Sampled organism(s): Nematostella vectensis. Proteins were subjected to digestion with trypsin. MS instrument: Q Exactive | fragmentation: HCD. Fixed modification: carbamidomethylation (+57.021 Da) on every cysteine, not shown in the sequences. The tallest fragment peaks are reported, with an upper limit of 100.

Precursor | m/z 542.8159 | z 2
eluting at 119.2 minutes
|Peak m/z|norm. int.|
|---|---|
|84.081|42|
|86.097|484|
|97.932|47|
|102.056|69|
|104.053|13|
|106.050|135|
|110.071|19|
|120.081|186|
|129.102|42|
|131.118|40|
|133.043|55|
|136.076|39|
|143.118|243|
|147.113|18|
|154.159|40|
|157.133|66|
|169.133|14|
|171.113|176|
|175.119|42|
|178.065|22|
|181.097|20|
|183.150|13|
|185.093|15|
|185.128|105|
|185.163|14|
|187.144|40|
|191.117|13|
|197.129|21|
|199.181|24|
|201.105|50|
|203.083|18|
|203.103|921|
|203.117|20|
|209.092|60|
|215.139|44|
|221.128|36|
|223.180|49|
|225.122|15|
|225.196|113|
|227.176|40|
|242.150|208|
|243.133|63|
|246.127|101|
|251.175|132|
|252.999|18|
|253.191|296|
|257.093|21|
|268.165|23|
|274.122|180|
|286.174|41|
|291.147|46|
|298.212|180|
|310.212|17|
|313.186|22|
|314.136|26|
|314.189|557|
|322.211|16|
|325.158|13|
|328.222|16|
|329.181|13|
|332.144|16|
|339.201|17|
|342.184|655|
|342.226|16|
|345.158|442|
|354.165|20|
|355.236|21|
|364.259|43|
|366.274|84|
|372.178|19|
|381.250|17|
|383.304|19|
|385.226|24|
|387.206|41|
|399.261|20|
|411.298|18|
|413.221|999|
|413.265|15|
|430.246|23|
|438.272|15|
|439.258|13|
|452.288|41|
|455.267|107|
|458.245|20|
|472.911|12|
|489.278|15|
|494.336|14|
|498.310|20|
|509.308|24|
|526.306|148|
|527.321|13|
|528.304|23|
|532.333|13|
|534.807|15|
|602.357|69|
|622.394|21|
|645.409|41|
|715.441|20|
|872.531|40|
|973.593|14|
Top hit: GIAIATLIEPS - 99%
PTMs: none
Monoisotopic mass: 1083.6176 Da
Protein's organism: Nematostella vectensis
Precursor neutral mass: 1083.617 Da
Fragment ions:
ion	m/z
Imm-L/I	86.097
Imm-E	102.056
y1	106.050
a2	143.118
b2	171.113
y2-H2O	185.093
y2	203.103
b3	242.150
int IAT-H2O	268.165
int IAT	286.174
int IAI	298.212
int TLI-H2O	310.212
y3-H2O	314.136
int TLI	328.222
y3	332.144
b4	355.236
int IATL	399.261
b6-H2O	509.308
b6	527.321
b7-H2O	622.394